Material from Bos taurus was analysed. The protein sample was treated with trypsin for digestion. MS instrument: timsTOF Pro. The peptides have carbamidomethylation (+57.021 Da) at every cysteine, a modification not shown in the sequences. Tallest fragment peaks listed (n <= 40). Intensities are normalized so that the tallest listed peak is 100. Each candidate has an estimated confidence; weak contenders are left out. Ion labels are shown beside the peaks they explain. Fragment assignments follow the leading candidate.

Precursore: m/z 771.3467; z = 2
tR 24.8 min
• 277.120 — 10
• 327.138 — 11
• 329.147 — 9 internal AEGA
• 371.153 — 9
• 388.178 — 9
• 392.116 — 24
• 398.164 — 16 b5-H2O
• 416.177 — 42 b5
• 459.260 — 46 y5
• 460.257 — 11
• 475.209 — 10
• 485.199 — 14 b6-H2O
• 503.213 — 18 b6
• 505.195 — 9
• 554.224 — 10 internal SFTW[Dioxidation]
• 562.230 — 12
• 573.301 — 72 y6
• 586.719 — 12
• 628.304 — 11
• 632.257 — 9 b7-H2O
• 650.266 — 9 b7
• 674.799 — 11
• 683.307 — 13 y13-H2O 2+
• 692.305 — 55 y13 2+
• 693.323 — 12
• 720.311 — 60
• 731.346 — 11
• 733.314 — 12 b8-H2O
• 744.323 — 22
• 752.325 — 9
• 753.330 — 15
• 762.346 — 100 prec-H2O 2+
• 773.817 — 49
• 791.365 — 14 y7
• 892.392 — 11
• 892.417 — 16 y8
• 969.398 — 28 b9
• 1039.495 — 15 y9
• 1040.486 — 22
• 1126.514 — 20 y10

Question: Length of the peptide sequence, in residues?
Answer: Its length is 15 residues.

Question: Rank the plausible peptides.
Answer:
1) SAEGASFTW[Dioxidation]NPTGGK (90%)

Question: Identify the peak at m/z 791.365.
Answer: The ion at m/z 791.365 is y7, corresponding to the last 7 residues (WNPTGGK), charge 1+.

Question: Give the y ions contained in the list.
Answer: y5, y6, y7, y8, y9, y10 and y13.

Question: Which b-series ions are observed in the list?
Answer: b5, b6, b7 and b9.

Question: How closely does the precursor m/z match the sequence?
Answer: Compared with the calculated m/z (771.3470), the error amounts to -0.4 ppm.